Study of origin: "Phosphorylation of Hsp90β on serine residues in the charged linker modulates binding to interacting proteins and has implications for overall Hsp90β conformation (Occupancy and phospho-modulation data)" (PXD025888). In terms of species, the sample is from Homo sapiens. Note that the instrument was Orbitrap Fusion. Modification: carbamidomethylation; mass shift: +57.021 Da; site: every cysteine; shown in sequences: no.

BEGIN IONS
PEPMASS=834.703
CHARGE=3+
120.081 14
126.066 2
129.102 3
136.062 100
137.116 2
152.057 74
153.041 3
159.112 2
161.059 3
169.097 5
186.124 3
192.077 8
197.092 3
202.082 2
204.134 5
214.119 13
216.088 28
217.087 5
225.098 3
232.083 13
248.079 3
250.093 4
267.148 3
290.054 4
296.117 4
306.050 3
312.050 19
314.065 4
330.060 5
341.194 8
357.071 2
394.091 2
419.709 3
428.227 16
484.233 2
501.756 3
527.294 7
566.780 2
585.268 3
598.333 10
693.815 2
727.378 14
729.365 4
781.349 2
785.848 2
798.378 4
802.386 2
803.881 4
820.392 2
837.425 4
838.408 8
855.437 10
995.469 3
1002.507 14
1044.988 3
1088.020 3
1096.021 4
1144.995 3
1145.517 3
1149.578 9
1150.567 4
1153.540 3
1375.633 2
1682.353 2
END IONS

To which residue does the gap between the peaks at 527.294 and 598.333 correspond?
The residue matching the gap of 71.039 is alanine (A), residue mass 71.037.

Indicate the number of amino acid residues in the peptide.
The peptide has 23 residues.

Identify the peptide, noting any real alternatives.
VNSNGKES[Phospho]PGSSEFFQEAVSHGK
Confidence in the match: 0.95

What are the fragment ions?
120.081 (imm(F)), 129.102 (y1-H2O), 186.124 (a2), 197.092 (b2-NH3), 204.134 (y2), 214.119 (b2), 341.194 (y3), 419.709 (y8-NH3^2), 428.227 (y4), 501.756 (y9^2), 527.294 (y5), 566.780 (y10-NH3^2), 598.333 (y6), 727.378 (y7), 729.365 (b7), 798.378 (b8-H3PO4), 803.881 (y15^2), 837.425 (y8-H2O), 838.408 (y8-NH3), 855.437 (y8), 995.469 (y19-H3PO4^2), 1002.507 (y9), 1096.021 (y21-H3PO4^2), 1144.995 (y21^2), 1149.578 (y10), 1150.567 (y10 isotope)

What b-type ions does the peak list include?
b2 and b7.

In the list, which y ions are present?
y2, y3, y4, y5, y6, y7, y8, y9, y10, y15 and y21.

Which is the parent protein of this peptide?
Mesoderm induction early response protein 1 (MIER1, Q8N108), residues 481 to 503.

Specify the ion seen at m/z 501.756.
Assignment for m/z 501.756: y9^2, i.e. the last 9 residues (FQEAVSHGK), charge 2+.